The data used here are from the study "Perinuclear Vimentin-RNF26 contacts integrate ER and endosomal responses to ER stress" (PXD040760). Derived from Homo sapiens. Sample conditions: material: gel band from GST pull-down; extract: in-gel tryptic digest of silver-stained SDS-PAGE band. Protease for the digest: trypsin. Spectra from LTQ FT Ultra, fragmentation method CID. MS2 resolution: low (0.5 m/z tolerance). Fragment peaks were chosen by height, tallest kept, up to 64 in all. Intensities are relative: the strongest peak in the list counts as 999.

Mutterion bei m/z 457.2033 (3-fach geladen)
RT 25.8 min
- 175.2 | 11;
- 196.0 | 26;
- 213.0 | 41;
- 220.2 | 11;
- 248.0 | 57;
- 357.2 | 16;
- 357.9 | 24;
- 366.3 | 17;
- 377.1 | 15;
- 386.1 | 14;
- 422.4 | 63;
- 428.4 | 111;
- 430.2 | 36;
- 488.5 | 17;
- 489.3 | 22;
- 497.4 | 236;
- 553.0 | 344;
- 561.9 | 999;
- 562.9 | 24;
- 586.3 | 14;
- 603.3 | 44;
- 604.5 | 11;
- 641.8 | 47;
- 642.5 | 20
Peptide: SC[+57.0215]EDFQNWKR
Confidence: 0.99
Modified residues: carbamidomethylation on C2
Chemical formula: C58H84N18O19S
Monoisotopic mass: 1368.5881 Da
Precursor error: -0.0 ppm
Intensity explained: 84%
Backbone bonds with an ion: 5 of 9
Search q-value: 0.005
Source protein: E3 ubiquitin-protein ligase RNF31 (RNF31, Q96EP0)
Species: Homo sapiens
Observed mass: 1368.588 Da
Residues the ladder does not order: D4-Q6, W8-R10
Matched peaks:
- 175.2 | 11 (?);
- 196.0 | 26 (?);
- 213.0 | 41 (?);
- 220.2 | 11 (?);
- 248.0 | 57 (b2);
- 357.2 | 16 (?);
- 357.9 | 24 (?);
- 366.3 | 17 (?);
- 377.1 | 15 (b3);
- 386.1 | 14 (?);
- 422.4 | 63 (?);
- 428.4 | 111 (y9+++);
- 430.2 | 36 (?);
- 488.5 | 17 (?);
- 489.3 | 22 (y3);
- 497.4 | 236 (y7++);
- 553.0 | 344 (y8-H2O++);
- 561.9 | 999 (y8++);
- 562.9 | 24 (?);
- 586.3 | 14 (?);
- 603.3 | 44 (y4);
- 604.5 | 11 (?);
- 641.8 | 47 (y9++);
- 642.5 | 20 (?)